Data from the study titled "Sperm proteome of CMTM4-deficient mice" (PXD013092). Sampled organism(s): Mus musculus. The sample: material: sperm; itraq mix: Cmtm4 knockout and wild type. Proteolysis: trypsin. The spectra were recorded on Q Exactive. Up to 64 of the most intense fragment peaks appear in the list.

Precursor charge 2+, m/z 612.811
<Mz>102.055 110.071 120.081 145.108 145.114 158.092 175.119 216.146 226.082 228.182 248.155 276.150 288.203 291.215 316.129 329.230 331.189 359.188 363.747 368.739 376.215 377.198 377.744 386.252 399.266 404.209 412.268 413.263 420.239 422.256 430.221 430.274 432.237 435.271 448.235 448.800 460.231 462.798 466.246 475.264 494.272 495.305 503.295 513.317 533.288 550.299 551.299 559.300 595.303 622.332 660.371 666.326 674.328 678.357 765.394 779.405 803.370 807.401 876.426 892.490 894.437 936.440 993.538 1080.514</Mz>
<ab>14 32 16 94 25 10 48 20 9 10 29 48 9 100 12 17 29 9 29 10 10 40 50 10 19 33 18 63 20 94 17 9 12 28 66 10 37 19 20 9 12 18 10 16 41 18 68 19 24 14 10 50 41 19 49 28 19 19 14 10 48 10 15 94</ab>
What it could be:
* [iTRAQ4plex]-WEVDEMK[iTRAQ4plex]: 99%
Formula: C49[13C]6H85N11[15N]2O16S | Monoisotopic mass: 1223.6100 Da | Cleavages seen: 6 of 6 | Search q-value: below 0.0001 | Source protein: Calnexin (Canx, P35564) | Location: 105-111 | Protein's organism: Mus musculus | Neutral mass: 1223.607 Da
Fragment assignments: 291.215 y1 +K[iTRAQ4plex]; 422.256 y2 +M; 551.299 y3 +E; 666.326 y4 +D; 765.394 y5 +V; 894.437 y6 +E; 331.189 b1 +[iTRAQ4plex]-W; 460.231 b2 +E; 559.300 b3 +V; 674.328 b4 +D; 803.370 b5 +E; 533.288 y3-H2O; 876.426 y6-H2O; 432.237 a2; 102.055 imm. E; 145.108 cleaved tag